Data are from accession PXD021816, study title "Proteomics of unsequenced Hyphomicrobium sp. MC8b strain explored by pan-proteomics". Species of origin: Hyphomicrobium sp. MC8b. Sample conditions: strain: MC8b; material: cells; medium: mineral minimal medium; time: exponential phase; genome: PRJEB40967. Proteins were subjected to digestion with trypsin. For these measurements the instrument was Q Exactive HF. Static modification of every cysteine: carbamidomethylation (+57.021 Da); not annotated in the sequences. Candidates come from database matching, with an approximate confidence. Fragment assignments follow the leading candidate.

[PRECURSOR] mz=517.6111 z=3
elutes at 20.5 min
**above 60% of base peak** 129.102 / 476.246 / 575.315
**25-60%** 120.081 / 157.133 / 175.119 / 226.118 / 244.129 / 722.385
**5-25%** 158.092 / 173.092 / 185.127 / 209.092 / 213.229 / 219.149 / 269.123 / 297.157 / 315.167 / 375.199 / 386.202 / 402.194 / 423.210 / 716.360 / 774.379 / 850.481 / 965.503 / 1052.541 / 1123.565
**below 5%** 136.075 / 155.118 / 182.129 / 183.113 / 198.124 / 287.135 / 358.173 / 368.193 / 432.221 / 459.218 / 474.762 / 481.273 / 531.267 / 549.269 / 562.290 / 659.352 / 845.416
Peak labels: 175.119 (y1), 375.199 (y3), 476.246 (y4), 575.315 (y5), 722.385 (y6), 850.481 (y7), 965.503 (y8), 1052.541 (y9), 1123.565 (y10), 562.290 (y10 2+), 185.127 (b2), 158.092 (y1-NH3), 287.135 (y2-NH3), 358.173 (y3-NH3), 459.218 (y4-NH3), 481.273 (b5-H2O), 157.133 (a2), 173.092 (internal TA), 244.129 (internal DK), 315.167 (internal ADK), 386.202 (internal ADKA), 120.081 (imm F)
ID: LADKASDKFVTAER (very high)
Chemical formula: C67H111N19O23; Mass error: +0.9 ppm; Intensity explained: 70%; Cleavages seen: 10 of 13; Precursor neutral mass: 1549.811 Da; Residues whose order the peaks leave open: L1-A2, D3-K4, A12-E13